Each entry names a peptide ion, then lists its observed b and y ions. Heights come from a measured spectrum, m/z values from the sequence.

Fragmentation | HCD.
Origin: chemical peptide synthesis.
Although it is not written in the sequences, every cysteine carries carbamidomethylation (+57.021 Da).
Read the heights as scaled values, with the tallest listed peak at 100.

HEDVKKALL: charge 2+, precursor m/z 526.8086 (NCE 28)
132.102 4 y1+
245.186 9 y2+
267.109 26 b2+
369.201 8 b6++
382.136 8 b3+
404.719 15 b7++
444.318 6 y4+
458.279 8 y8++
461.261 100 b8++
481.204 9 b4+
609.299 7 b5+
671.481 5 y6+
737.394 12 b6+
786.508 18 y7+
808.431 8 b7+
915.551 20 y8+

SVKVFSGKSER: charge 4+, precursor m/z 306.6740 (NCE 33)
175.119 88 y1+
187.108 4 b2+
260.148 6 y4++
288.659 14 y5++
304.162 13 y2+
332.175 32 y6++
391.194 100 y3+
405.709 17 y7++
414.271 13 b4+
519.289 25 y4+
519.291 25 y9++
576.310 38 y5+
663.342 66 y6+
810.410 33 y7+
909.479 7 y8+

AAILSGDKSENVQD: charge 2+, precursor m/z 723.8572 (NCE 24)
134.045 2 y1+
143.081 5 b2+
256.166 83 b3+
262.103 100 y2+
361.172 13 y3+
369.250 29 b4+
456.282 17 b5+
475.215 4 y4+
486.753 1 b10++
513.303 2 b6+
543.775 29 b11++
593.309 29 b12++
596.278 6 y11++
604.257 3 y5+
628.330 4 b7+
652.820 5 y12++
657.338 22 b13++
691.289 2 y6+
756.425 4 b8+
819.384 3 y7+
843.457 3 b9+
934.411 4 y8+
972.500 11 b10+
991.433 23 y9+
1078.465 40 y10+
1086.543 28 b11+
1185.611 56 b12+
1191.549 18 y11+
1304.633 1 y12+